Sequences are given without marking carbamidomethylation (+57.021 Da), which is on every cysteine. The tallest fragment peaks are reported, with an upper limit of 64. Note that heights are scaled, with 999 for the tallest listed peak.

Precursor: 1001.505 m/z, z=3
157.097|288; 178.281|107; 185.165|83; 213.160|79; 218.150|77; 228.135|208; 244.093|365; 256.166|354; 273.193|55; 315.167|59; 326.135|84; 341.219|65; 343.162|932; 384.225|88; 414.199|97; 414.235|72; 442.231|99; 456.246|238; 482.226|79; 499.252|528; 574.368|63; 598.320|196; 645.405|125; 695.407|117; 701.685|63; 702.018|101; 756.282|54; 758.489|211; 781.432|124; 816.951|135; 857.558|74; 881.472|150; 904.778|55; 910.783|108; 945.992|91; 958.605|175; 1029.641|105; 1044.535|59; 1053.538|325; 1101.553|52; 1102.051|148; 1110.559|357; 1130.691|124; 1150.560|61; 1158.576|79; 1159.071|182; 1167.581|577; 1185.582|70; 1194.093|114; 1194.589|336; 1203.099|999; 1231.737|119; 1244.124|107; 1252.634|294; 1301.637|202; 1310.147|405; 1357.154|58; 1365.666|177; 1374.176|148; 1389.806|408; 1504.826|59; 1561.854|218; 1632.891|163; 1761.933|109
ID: (+43.01)-LVQDVANNTNEEAGDGTTTATVLARSIAK (moderate, 80%)
Neutral mass: 3001.493 Da
Peak labels: b1 = 157.097, internal VL-CO = 185.165, internal VL = 213.160, y2 = 218.150, internal VQ = 228.135, internal QD = 244.093, b2 = 256.166, internal VQD = 343.162, b3 = 384.225, internal QDVA = 414.199, internal VQDV = 442.231, b4-NH3 = 482.226, b4 = 499.252, y5 = 574.368, b5 = 598.320, y6 = 645.405, y14^2 = 695.407, y7 = 758.489, y16^2 = 781.432, y17^2 = 816.951, y8 = 857.558, y18^2 = 881.472, y19^2 = 945.992, y9 = 958.605, y10 = 1029.641, y21-H2O^2 = 1044.535, y21^2 = 1053.538, y22-H2O^2 = 1101.553, y22-NH3^2 = 1102.051, y22^2 = 1110.559, y11 = 1130.691, y23-H2O^2 = 1158.576, y23-NH3^2 = 1159.071, y23^2 = 1167.581, y24-H2O^2 = 1194.093, y24-NH3^2 = 1194.589, y24^2 = 1203.099, y12 = 1231.737, y25-NH3^2 = 1244.124, y25^2 = 1252.634, y26-NH3^2 = 1301.637, y26^2 = 1310.147, y27-NH3^2 = 1365.666, y27^2 = 1374.176, y14 = 1389.806, y15 = 1504.826, y16 = 1561.854, y17 = 1632.891, y18 = 1761.933

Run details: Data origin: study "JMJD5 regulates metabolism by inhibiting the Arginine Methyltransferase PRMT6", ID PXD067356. The study's record names Homo sapiens and Mus musculus. Proteolytic enzyme: trypsin. The instrument in this experiment was Orbitrap Fusion Lumos; ions were fragmented by HCD.